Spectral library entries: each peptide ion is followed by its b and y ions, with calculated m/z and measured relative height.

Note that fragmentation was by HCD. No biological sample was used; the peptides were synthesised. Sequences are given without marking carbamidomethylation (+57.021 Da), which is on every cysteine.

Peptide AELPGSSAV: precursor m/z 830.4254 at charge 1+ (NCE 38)
118.086 3 y1
189.123 16 y2
201.087 59 b2
276.155 5 y3
314.171 8 b3
363.187 4 y4
411.224 1 b4
420.209 4 y5
468.245 2 b5
517.262 100 y6
555.277 1 b6
630.346 6 y7
642.309 1 b7
713.346 1 b8

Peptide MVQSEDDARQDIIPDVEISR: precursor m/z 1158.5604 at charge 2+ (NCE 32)
175.119 12 y1
375.235 10 y3
504.278 3 y4
603.346 70 y5
756.412 100 y13^2
813.926 46 y14^2
815.426 28 y7
871.439 11 y15^2
928.510 12 y8
1041.594 27 y9
1275.527 21 b11
1388.611 3 b12
1501.695 14 b13
1713.775 22 b15

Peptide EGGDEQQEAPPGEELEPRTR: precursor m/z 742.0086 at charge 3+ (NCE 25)
265.164 4 y4^2
329.685 2 y5^2
359.120 2 b4
386.227 2 y6^2
450.749 3 y7^2
488.162 2 b5
529.320 2 y4
543.781 2 y9^2
592.307 8 y10^2
616.221 3 b6
640.833 100 y11^2
676.352 42 y12^2
740.873 34 y13^2
744.279 2 b7
804.902 31 y14^2
868.932 15 y15^2
873.322 3 b8
933.453 4 y16^2
944.359 6 b9
990.966 2 y17^2
1019.477 1 y18^2
1047.988 1 y19^2

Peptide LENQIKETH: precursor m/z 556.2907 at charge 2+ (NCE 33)
156.077 100 y1
243.134 37 b2
257.124 41 y2
357.177 15 b3
378.206 10 y6^2
386.167 14 y3
435.227 35 y7^2
485.235 21 b4
499.749 23 y8^2
514.262 36 y4
627.346 31 y5
855.457 11 b7
869.448 39 y7
956.505 9 b8

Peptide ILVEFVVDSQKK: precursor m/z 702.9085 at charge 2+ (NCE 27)
147.113 7 y1
227.175 100 b2
275.208 6 y2
326.244 22 b3
402.235 1 y7^2
403.266 3 y3
455.286 17 b4
475.769 11 y8^2
490.298 22 y4
540.290 13 y9^2
589.824 86 y10^2
602.355 15 b5
605.325 23 y5
646.366 32 y11^2
701.423 12 b6
704.394 46 y6
800.492 3 b7
803.462 43 y7
915.519 4 b8
950.531 56 y8
1002.551 1 b9
1079.573 62 y9
1130.609 1 b10
1178.642 54 y10
1258.704 1 b11
1291.726 4 y11

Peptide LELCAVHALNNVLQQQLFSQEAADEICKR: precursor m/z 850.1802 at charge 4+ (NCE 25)
175.119 4 y1
243.134 69 b2
303.214 1 y2
353.189 4 y5^2
356.218 11 b3
410.703 1 y6^2
412.210 1 b7^2
446.221 1 y7^2
447.729 5 b8^2
463.245 4 y3
481.740 2 y8^2
485.230 1 y12^3
504.271 3 b9^2
516.249 4 b4
546.261 2 y9^2
561.292 16 b10^2
565.610 2 y14^3
576.329 2 y4
587.286 3 b5
608.297 6 y15^3
610.290 10 y10^2
618.314 100 b11^2
650.983 15 y16^3
667.848 84 b12^2
686.354 4 b6
688.677 20 y17^3
705.371 4 y5
721.700 3 y18^3
724.390 12 b13^2
727.341 33 y12^2
759.715 2 y19^3
783.883 34 y13^2
788.419 9 b14^2
797.729 1 y20^3
820.398 2 y6
823.413 2 b7
835.424 1 y21^3
847.912 31 y14^2
852.448 7 b15^2
891.435 2 y7
894.450 5 b8
904.789 3 y23^3
911.941 42 y15^2
916.478 5 b16^2
937.812 1 y24^3
961.491 4 y25^3
962.472 4 y8
973.020 3 b17^2
975.971 58 y16^2
1007.534 7 b9
1032.513 69 y17^2
1052.529 25 y27^3
1082.047 5 y18^2
1091.515 2 y9
1095.543 5 y28^3
1121.577 5 b10
1139.068 3 y19^2
1196.090 3 y20^2
1218.621 1 b21^2
1219.574 1 y10
1235.620 8 b11
1252.632 1 y21^2
1288.150 1 y22^2
1306.606 2 y11
1334.688 11 b12
1356.680 1 y23^2
1447.773 5 b13
1453.674 2 y12
1575.831 1 b14

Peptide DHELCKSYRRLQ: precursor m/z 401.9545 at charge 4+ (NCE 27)
147.076 20 y1
253.093 33 b2
317.523 7 y7^3
368.217 6 y5^2
370.866 9 y8^3
382.136 42 b3
408.561 26 y9^3
411.733 100 y6^2
449.219 7 b10^3
451.575 34 y10^3
475.780 96 y7^2
486.914 15 b11^3
495.220 21 b4
497.261 40 y11^3
555.795 43 y8^2
612.338 4 y9^2
655.250 8 b5

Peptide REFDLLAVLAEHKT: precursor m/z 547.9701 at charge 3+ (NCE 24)
120.066 6 y1
248.160 14 y2
274.627 2 b4^2
293.153 7 y5^2
331.169 5 b5^2
349.695 36 y6^2
385.219 18 y3
387.711 33 b6^2
399.229 33 y7^2
423.229 69 b7^2
434.748 32 y8^2
472.764 46 b8^2
491.290 8 y9^2
529.306 23 b9^2
564.824 9 b10^2
585.299 88 y5
629.346 2 b11^2
661.330 87 b5
697.875 12 b12^2
698.383 99 y6
761.922 17 b13^2
774.414 55 b6
797.452 38 y7
845.452 100 b7
868.489 36 y8
944.520 47 b8
981.573 2 y9
1057.604 3 b9
1257.684 3 b11

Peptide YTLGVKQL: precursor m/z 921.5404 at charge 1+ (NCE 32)
260.160 25 y2
265.118 25 b2
378.202 5 b3
388.255 100 y3
435.224 70 b4
487.324 10 y4
534.292 30 b5
544.345 21 y5
657.429 20 y6
662.387 13 b6
758.477 6 y7
790.446 57 b7

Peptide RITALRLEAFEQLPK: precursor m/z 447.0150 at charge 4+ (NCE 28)
147.113 5 y1
179.128 1 y3^2
186.124 1 b3^2
243.158 1 y4^2
244.166 35 y2
270.192 1 b2
307.679 1 y5^2
356.235 2 b6^2
357.250 10 y3
371.240 1 b3
381.213 1 y6^2
412.777 2 b7^2
442.277 1 b4
477.298 42 b8^2
485.308 13 y4
512.817 100 b9^2
586.351 54 b10^2
614.351 14 y5
650.872 18 b11^2
672.388 1 y11^2
707.906 1 y12^2
714.902 12 b12^2
761.419 2 y6
771.444 1 b13^2